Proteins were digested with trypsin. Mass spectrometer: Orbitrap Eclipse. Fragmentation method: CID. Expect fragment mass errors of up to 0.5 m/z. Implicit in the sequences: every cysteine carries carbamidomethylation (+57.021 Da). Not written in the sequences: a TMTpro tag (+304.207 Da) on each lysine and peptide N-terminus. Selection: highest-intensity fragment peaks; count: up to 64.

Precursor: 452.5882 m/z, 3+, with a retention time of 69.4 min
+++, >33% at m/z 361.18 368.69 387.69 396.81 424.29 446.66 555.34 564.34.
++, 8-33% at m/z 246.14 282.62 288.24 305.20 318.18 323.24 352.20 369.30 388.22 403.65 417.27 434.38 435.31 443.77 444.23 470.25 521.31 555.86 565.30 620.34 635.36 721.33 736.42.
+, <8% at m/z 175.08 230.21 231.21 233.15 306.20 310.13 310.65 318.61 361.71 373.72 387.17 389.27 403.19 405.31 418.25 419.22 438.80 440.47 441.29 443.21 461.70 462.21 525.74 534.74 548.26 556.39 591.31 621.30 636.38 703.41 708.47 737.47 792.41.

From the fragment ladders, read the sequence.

Taking the precursor at m/z 452.5882 with its charge of 3+, we get a neutral mass of 1354.743 Da.

y-ion ladder, read starting at the C-terminus, from H2O plus a proton (19.018):
y1 175.08: +156.06 = R
y2 288.24: +113.16 = L/I
y3 417.27: +129.03 = E
y4 564.34: +147.07 = F
y5 635.36: +71.02 = A
y6 736.42: +101.06 = T
Difference between MH+ and the last y ion: 619.33 = perhaps E + W, after taking off the terminal +304.21 (order unknown)

b ladder as read from the N-terminus, with a proton (1.007) as the base:
b2 521.31: +520.30 = perhaps D + T, or E + S, after taking off the terminal +304.21 (order unknown)
b3 620.34: +99.03 = V
b4 721.33: +100.99 = T
b5 792.41: +71.08 = A

That gives [520.30 Da]VTAFELR; these steps do not settle the rest. L = Leu or Ile.

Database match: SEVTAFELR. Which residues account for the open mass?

520.30: [TMTpro]-SE, 520.282 by calculation
Calculated mass 1354.742 Da; observed 1354.743 Da.

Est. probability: 0.99
Peak annotations:
175.08	y1
288.24	y2
417.27	y3
564.34	y4
282.62	y4(2+)
635.36	y5
318.18	y5(2+)
736.42	y6
368.69	y6(2+)
521.31	b2
620.34	b3
721.33	b4
361.18	b4(2+)
792.41	b5
396.81	b5(2+)
470.25	b6(2+)
591.31	b8(2+)
703.41	b4-H2O
352.20	b4-H2O(2+)
387.69	b5-H2O(2+)
446.66	precursor-H2O(3+)
565.30	y4+i
621.30	b3+i
636.38	y5+i
737.47	y6+i